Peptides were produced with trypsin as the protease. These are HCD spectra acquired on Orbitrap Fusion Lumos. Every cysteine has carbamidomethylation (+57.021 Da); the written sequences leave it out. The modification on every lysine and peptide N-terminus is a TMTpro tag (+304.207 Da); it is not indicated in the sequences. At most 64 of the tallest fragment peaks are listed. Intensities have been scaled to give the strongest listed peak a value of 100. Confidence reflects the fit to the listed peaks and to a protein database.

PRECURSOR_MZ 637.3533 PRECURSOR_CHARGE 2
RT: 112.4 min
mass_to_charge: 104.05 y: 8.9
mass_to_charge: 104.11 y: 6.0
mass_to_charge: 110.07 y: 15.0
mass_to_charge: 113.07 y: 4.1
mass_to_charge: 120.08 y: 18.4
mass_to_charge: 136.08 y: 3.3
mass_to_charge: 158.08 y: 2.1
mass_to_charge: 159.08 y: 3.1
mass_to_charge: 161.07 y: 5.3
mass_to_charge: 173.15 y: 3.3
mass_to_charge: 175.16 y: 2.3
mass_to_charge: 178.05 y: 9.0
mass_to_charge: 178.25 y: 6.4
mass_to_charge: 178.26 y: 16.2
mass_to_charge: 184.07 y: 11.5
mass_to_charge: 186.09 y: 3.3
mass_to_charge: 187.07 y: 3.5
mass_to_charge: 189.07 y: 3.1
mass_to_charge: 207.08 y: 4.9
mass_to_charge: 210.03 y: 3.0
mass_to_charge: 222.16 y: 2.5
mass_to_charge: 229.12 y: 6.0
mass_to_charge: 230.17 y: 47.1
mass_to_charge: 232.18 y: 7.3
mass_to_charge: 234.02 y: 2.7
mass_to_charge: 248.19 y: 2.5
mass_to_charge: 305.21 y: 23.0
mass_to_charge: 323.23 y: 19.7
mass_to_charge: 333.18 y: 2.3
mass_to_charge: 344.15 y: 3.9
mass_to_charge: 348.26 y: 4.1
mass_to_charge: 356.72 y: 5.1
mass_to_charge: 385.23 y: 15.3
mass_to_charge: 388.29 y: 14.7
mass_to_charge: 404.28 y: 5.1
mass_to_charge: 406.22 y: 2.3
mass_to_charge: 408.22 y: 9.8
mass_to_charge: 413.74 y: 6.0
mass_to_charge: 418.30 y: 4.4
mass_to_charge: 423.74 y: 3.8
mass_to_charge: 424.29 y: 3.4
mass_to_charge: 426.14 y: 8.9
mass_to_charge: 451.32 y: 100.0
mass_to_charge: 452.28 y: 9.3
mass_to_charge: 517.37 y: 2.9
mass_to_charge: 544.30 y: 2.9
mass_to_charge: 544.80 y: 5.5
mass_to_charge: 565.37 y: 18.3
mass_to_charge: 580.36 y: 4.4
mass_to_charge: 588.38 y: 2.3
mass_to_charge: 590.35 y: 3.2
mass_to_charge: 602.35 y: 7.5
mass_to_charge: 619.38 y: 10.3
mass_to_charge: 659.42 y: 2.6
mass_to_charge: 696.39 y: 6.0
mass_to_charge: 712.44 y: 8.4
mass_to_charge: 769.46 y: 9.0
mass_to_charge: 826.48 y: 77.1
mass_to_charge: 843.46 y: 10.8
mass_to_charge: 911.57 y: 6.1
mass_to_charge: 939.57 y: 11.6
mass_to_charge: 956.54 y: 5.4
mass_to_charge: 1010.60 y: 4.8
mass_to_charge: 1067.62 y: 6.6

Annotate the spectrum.
207.08 is y2, 452.28 is b1, 565.37 is b2, 712.44 is b3, 769.46 is b4, 826.48 is b5, 939.57 is b6, 1010.60 is b7, 1067.62 is b8, 189.07 is y2-H2O, 424.29 is a1, 911.57 is a6, 104.05 is imm M, 120.08 is imm F, 305.21 is tag ion

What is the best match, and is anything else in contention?
FLFGGLAGMG
Certainty: 99%

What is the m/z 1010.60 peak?
Ion b7 is the peak at m/z 1010.60: the first 7 residues (FLFGGLA), charge 1+.

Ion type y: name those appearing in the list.
y2.

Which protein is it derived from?
Mitochondrial 2-oxoglutarate/malate carrier protein (Slc25a11, Q9CR62), residues 25 to 34.

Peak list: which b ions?
b1, b2, b3, b4, b5, b6, b7 and b8.